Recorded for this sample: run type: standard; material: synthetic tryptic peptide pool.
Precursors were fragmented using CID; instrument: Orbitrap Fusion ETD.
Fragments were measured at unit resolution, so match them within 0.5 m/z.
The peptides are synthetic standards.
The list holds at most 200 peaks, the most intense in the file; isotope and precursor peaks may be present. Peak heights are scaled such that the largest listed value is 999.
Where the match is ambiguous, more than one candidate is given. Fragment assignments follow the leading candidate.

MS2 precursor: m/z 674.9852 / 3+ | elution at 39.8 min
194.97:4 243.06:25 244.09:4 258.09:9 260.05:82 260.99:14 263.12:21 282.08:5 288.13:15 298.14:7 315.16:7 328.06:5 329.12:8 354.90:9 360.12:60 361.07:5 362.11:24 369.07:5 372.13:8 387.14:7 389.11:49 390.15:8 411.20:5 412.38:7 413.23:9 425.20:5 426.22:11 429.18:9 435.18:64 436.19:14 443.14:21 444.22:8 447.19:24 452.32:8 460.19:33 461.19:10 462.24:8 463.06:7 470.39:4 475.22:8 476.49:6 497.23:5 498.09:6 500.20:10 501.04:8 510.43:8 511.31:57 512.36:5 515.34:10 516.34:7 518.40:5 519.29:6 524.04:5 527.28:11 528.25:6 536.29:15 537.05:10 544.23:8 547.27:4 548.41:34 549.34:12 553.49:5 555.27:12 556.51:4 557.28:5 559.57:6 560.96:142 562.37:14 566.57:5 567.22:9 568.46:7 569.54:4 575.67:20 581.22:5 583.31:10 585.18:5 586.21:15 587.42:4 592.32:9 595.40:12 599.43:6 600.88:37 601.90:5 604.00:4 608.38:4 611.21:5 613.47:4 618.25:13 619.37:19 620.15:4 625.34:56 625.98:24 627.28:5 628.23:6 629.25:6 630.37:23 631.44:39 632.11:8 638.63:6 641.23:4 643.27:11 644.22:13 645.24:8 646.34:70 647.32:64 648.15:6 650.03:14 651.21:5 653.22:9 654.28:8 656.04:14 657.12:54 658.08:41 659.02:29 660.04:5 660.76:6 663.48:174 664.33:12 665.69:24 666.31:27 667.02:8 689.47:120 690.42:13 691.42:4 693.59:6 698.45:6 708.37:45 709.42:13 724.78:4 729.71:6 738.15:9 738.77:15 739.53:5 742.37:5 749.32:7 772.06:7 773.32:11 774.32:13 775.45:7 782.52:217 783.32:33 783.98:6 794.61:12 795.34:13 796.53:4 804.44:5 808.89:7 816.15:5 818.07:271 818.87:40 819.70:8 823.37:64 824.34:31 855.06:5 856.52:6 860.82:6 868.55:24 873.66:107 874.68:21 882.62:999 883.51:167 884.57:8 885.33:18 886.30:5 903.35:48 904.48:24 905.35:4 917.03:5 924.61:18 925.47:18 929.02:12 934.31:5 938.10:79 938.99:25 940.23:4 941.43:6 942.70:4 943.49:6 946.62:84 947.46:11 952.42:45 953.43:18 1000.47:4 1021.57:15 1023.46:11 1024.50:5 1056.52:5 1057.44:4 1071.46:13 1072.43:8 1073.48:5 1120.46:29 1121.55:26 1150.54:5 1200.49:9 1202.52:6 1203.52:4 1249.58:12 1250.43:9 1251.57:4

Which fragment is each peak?
435.18 (y3), 548.41 (y4), 708.37 (y5), 823.37 (y6), 952.42 (y7), 1120.46 (y9), 560.96 (y9^2), 689.47 (y11^2), 782.52 (y12^2), 818.07 (y13^2), 882.62 (y14^2), 946.62 (y15^2), 260.05 (b2), 389.11 (b3), 460.19 (b4), 646.34 (b5), 903.35 (b7), 600.88 (b10^2), 868.55 (b14^2), 873.66 (y14-H2O^2), 243.06 (b2-NH3), 443.14 (b4-NH3), 390.15 (b3 M+1), 436.19 (y3 M+1), 444.22 (b4-NH3 M+1), 461.19 (b4 M+1), 549.34 (y4 M+1), 709.42 (y5 M+1), 824.34 (y6 M+1), 904.48 (b7 M+1), 953.43 (y7 M+1), 1121.55 (y9 M+1)

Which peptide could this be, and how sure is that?
MQEAWKEPAEDC(+57.02)LFLR
Assignment confidence: 99%
Close rivals: none found